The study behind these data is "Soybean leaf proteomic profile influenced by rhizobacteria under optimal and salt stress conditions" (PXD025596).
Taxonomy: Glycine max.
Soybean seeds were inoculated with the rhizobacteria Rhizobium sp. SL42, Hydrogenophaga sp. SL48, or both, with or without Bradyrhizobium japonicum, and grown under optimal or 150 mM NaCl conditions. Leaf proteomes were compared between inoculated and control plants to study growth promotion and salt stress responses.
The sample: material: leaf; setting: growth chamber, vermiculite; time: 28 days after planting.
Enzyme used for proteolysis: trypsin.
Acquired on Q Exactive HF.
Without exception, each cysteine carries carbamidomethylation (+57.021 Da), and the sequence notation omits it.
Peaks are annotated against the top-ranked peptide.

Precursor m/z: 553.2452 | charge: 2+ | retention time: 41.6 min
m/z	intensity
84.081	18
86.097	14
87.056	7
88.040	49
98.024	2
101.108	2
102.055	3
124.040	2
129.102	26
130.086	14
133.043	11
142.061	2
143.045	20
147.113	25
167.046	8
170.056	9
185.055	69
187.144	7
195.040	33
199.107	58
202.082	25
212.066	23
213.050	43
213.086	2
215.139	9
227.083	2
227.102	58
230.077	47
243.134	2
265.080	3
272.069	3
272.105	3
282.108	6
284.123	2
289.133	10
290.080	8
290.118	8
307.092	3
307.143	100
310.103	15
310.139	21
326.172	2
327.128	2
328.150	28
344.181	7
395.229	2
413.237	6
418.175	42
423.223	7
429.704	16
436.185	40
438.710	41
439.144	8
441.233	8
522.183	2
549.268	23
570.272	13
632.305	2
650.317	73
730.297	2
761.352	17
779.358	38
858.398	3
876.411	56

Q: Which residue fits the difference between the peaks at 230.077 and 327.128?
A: The separation is 97.051, consistent with proline (P) at residue mass 97.053.

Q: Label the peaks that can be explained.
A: 147.113 (y1 +K) | 307.143 (y2 +C) | 436.185 (y3 +E) | 549.268 (y4 +I) | 650.317 (y5 +T) | 779.358 (y6 +E) | 876.411 (y7 +P) | 438.710 (y7++) | 230.077 (b2 +DN) | 327.128 (b3 +P) | 129.102 (y1-H2O) | 130.086 (y1-NH3) | 289.133 (y2-H2O) | 290.118 (y2-NH3) | 418.175 (y3-H2O) | 632.305 (y5-H2O) | 761.352 (y6-H2O) | 858.398 (y7-H2O) | 429.704 (y7-H2O++) | 212.066 (b2-H2O) | 213.050 (b2-NH3) | 310.103 (b3-NH3) | 439.144 (b4-NH3) | 88.040 (a1) | 202.082 (a2) | 187.144 (int TI-CO) | 199.107 (int PE-CO) | 215.139 (int TI) | 227.102 (int PE) | 243.134 (int IE) | 272.069 (int EC-H2O) | 290.080 (int EC) | 310.139 (int PET-H2O) | 326.172 (int ETI-H2O) | 328.150 (int PET) | 344.181 (int ETI) | 441.233 (int PETI) | 570.272 (int PETIE) | 84.081 (imm. K-NH3) | 86.097 (imm. L/I) | 87.056 (imm. N) | 101.108 (imm. K) | 102.055 (imm. E) | 133.043 (imm. C(cam))

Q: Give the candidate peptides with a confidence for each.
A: DNPETIECK
Posterior probability: 99%